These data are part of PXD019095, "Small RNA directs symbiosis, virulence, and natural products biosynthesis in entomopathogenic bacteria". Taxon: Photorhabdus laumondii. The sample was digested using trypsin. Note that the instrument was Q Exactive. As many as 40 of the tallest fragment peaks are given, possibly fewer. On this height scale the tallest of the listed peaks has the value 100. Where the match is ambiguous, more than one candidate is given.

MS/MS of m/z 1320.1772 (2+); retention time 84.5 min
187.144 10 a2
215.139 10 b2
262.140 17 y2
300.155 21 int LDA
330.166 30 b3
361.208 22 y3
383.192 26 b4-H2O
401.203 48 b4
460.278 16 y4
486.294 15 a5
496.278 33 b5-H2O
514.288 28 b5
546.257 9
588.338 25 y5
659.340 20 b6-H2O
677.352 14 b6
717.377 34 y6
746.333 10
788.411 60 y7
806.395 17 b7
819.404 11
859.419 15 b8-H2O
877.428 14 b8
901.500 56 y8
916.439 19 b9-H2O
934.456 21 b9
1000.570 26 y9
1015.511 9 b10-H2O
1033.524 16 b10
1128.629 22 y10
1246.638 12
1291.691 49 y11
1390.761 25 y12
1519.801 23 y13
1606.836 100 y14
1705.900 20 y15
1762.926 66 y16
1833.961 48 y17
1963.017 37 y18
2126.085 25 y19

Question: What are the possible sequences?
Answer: TLDALYEAGVSEVYQVLAEQVVDK
Chance of being right: 0.99

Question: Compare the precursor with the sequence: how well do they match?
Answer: The mass error is +0.8 ppm, as the calculated m/z is 1320.1762.

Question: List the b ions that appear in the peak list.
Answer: b2, b3, b4, b5, b6, b7, b8, b9 and b10.